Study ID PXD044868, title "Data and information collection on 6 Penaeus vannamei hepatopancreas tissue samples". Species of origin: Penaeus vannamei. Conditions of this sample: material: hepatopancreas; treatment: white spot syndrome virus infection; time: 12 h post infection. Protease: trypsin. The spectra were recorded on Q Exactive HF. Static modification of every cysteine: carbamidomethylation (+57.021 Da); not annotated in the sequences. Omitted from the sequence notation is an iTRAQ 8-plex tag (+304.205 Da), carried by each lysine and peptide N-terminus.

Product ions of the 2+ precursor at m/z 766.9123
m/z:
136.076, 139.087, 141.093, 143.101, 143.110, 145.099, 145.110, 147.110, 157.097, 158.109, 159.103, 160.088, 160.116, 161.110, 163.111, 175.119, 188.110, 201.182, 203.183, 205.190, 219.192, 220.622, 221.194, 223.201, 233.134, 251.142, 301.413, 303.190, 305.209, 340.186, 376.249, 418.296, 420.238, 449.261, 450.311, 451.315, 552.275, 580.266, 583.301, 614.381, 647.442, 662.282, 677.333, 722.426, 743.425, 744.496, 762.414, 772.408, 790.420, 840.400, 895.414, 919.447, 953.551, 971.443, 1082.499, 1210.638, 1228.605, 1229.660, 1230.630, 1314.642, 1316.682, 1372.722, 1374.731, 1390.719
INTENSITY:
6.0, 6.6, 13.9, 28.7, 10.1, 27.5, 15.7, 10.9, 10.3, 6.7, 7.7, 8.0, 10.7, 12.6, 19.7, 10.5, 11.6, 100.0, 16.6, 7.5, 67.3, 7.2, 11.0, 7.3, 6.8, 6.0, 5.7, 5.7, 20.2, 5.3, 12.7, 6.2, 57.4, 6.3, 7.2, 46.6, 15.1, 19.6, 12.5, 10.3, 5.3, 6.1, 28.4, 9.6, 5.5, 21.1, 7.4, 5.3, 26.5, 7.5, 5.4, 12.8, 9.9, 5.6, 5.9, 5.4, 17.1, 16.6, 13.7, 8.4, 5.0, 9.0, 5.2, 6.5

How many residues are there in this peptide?
The peptide is 7 residues long.

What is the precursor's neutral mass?
1531.810 Da, from (m/z − 1.00728) × 2.

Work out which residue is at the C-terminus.
K = lysine.

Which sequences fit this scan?
DCPLEYK (0.98)

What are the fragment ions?
m/z 136.076: imm(Y)
m/z 340.186: internal PLE
m/z 420.238: b1
m/z 451.315: y1
m/z 552.275: a2
m/z 580.266: b2
m/z 614.381: y2
m/z 677.333: b3
m/z 743.425: y3
m/z 762.414: a4
m/z 772.408: b4-H2O
m/z 790.420: b4
m/z 919.447: b5
m/z 953.551: y5
m/z 1082.499: b6

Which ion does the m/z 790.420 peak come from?
It is b4 at m/z 790.420: the first 4 residues (DCPL), charge 1+.

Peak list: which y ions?
y1, y2, y3 and y5.